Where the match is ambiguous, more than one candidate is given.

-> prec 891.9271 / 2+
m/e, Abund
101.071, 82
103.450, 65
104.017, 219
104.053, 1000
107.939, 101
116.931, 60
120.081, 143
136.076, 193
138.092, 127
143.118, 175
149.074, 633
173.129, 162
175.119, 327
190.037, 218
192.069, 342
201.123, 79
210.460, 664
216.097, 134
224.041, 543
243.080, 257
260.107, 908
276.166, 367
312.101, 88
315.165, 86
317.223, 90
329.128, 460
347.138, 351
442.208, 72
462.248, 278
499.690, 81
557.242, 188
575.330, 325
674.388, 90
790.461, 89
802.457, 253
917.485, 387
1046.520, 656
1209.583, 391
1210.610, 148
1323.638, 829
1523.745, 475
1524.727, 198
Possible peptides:
* MQSLNYEDQVLWTR, probability 0.99
Mods: none | Monoisotopic mass: 1781.8407 Da | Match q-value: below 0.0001 | From protein: RNA polymerase sigma-D factor (sigD, P10726) | Position in protein: 1-14 | Taxon: Bacillus subtilis | Observed mass: 1781.840 Da
Explained peaks: 101.07 imm(Q), 104.05 imm(M), 136.08 imm(Y), 173.13 SL-CO internal, 175.12 y1, 201.12 SL internal, 216.10 QS internal, 243.08 b2-NH3, 260.11 b2, 276.17 y2, 315.17 SLN internal, 329.13 b3-H2O, 347.14 b3, 442.21 b4-H2O, 462.25 y3, 557.24 b5-NH3, 575.33 y4, 674.39 y5, 802.46 y6, 917.49 y7, 1046.52 y8, 1209.58 y9, 1323.64 y10, 1523.75 y12

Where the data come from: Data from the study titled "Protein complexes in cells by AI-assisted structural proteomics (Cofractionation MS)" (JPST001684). organism=Bacillus subtilis subsp. subtilis str. 168. Recorded for this sample: strain: 168. Protease used: trypsin. The data come from Q Exactive.